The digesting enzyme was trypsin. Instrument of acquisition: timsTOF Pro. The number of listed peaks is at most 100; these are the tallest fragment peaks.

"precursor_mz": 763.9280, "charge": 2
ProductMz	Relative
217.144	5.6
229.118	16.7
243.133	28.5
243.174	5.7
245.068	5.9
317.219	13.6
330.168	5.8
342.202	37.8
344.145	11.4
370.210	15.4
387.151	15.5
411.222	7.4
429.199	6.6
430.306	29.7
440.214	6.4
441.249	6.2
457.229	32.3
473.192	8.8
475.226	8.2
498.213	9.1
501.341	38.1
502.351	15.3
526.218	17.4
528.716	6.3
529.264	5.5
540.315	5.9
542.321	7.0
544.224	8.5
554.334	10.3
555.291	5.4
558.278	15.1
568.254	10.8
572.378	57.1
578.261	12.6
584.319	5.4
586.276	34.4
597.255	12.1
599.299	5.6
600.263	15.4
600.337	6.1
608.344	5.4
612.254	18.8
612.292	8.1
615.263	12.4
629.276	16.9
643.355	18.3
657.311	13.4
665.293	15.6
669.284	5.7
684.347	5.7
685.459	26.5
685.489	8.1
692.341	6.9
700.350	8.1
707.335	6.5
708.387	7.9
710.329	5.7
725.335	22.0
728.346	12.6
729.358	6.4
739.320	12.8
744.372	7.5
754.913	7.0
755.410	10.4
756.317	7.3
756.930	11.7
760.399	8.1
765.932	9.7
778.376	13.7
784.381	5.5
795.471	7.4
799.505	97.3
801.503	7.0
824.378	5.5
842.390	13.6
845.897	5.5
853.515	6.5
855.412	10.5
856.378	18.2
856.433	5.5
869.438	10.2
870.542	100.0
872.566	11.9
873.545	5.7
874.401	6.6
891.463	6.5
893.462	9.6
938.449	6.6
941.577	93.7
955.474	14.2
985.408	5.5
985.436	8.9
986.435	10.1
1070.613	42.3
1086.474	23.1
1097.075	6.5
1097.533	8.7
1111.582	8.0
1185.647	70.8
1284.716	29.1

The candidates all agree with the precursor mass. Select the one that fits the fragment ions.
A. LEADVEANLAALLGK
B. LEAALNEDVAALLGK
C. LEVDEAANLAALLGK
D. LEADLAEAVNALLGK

Option C: LEVDEAANLAALLGK. The matched b and y ions number 15 for A, 8 for B, 19 for C and 7 for D.

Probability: 99%
Labelled peaks: 243.133 b2 | 317.219 y3 | 342.202 b3 | 344.145 int EVD | 370.210 int AANL | 387.151 int DEAA | 430.306 y4 | 457.229 b4 | 501.341 y5 | 558.278 a5 | 572.378 y6 | 584.319 y12-H2O^2+ | 586.276 b5 | 657.311 b6 | 685.459 y7 | 700.350 a7 | 710.329 b7-H2O | 728.346 b7 | 754.913 precursor-H2O^2+ | 755.410 precursor-NH3^2+ | 799.505 y8 | 824.378 b8-H2O | 842.390 b8 | 853.515 y9-NH3 | 870.542 y9 | 938.449 b9-NH3 | 941.577 y10 | 955.474 b9 | 1070.613 y11 | 1185.647 y12 | 1284.716 y13
Another precursor seems to contribute: LDLVTEMLNC[Carbamidomethyl]YR (2+), giving 229.118 b2 | 498.213 y3 | 542.321 b5 | 612.254 y4 | 856.378 y6 | 1086.474 y8